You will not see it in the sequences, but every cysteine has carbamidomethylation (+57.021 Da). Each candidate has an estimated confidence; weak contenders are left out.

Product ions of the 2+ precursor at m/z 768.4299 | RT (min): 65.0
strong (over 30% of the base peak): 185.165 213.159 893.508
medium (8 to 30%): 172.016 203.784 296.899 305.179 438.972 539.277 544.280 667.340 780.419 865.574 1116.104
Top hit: LVADMLLIQAYSAK, 90%
Modifications: none; Chemical formula: C70H118N16O20S; Precursor mass error: +1.5 ppm; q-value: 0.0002; Protein match: Nesprin-2 (SYNE2, Q8WXH0); Species: Homo sapiens; Precursor neutral mass: 1534.845 Da; Order not shown by the fragments: L1-V2, A3-L6, A10-Y11, S12-K14
Fragment ions:
305.179,y3+
539.277,y5+
667.340,y6+
780.419,y7+
893.508,y8+
213.159,b2+
185.165,a2+

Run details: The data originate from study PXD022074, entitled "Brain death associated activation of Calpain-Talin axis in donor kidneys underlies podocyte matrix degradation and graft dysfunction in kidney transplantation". Species sampled: Homo sapiens. Recorded for this sample: run type: fraction series; material: kidney cortex biopsy, pooled; fraction: gel slice 03. The digesting enzyme was trypsin. The instrument was Q Exactive HF.